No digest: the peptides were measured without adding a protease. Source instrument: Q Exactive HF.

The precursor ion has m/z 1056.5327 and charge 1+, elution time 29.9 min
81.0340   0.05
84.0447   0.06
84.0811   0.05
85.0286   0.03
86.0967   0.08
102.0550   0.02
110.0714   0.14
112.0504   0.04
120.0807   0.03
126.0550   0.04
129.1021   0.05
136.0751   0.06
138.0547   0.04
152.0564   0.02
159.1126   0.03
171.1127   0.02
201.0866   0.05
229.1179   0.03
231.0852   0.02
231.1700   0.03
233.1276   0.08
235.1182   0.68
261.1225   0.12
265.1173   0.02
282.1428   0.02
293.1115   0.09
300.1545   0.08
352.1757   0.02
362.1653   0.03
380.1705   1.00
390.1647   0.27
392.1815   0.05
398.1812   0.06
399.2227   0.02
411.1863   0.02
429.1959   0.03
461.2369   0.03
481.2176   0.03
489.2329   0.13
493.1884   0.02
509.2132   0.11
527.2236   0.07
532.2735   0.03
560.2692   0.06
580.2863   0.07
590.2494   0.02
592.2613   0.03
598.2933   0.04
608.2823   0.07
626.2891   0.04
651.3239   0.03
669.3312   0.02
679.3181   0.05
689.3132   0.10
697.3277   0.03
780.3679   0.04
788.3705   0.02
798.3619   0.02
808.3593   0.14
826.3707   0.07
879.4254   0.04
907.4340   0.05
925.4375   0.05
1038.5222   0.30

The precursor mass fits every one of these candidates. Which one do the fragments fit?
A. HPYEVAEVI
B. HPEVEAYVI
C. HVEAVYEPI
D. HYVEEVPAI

A, namely HPYEVAEVI. Matched b and y ions: 8 for A, 5 for B, 1 for C and 1 for D.

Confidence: almost certain
Fragment annotation:
231.1700,y2
235.1182,b2
398.1812,b3
527.2236,b4
626.2891,b5
697.3277,b6
826.3707,b7
925.4375,b8
509.2132,b4-H2O
608.2823,b5-H2O
679.3181,b6-H2O
808.3593,b7-H2O
907.4340,b8-H2O
598.2933,a5
669.3312,a6
1038.5222,prec-H2O
282.1428,internal EVA-H2O
300.1545,internal EVA
390.1647,internal PYE
392.1815,internal YEV
399.2227,internal VAEV
429.1959,internal EVAE
489.2329,internal PYEV
560.2692,internal PYEVA
689.3132,internal PYEVAE
84.0447,immonium E-H2O
86.0967,immonium L/I
102.0550,immonium E
110.0714,immonium H
136.0751,immonium Y